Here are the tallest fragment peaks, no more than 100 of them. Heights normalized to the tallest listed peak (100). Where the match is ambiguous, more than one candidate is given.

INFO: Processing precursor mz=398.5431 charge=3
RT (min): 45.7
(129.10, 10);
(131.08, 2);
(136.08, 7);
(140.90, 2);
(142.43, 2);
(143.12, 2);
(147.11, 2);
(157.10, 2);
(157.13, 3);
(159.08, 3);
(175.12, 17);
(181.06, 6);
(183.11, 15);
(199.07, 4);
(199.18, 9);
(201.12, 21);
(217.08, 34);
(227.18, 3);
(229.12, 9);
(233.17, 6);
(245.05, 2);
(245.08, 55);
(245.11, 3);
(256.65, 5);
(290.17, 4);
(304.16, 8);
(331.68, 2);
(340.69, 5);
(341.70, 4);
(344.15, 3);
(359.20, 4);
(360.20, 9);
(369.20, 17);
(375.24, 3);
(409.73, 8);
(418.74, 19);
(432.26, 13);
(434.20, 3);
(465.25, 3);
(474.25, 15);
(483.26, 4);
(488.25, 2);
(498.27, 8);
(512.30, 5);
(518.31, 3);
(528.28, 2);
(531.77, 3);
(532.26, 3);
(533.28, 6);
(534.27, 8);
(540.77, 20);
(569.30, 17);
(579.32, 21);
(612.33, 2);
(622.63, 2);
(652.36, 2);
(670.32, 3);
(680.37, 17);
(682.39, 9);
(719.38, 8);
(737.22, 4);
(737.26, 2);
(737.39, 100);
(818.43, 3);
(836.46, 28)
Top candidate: IDEVGTFKER
Assignment confidence: confident
Alternative assignments: n/a
Molecular formula: C52H84N14O18 | Calculated mass: 1192.6088 Da | Precursor mass error: -1.1 ppm | Intensity explained: 73% | Protein match: Myelin protein P0 (Mpz, A0A5F8MPM4) | Protein positions: 89-98 | Termini: one end was not made by the enzyme | Order taken from the database: none
Fragment matches: y1 = 175.12 | y2 = 304.16 | y3 = 432.26 | y4 = 579.32 | y4++ = 290.17 | y5 = 680.37 | y5++ = 340.69 | y6 = 737.39 | y6++ = 369.20 | y7 = 836.46 | y7++ = 418.74 | y8++ = 483.26 | y9++ = 540.77 | b2 = 229.12 | y5-H2O++ = 331.68 | y6-H2O = 719.38 | y6-H2O++ = 360.20 | y7-H2O++ = 409.73 | y8-H2O++ = 474.25 | y9-H2O++ = 531.77 | a2 = 201.12 | internal-VG-CO = 129.10 | internal-GT-CO = 131.08 | internal-VG = 157.10 | internal-GT = 159.08 | internal-DE-CO = 217.08 | internal-DE = 245.08 | internal-DEV = 344.15

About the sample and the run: The material is from Mus musculus. The protein sample was treated with trypsin for digestion. The spectra come from Orbitrap Exploris 480, and fragmentation was by HCD.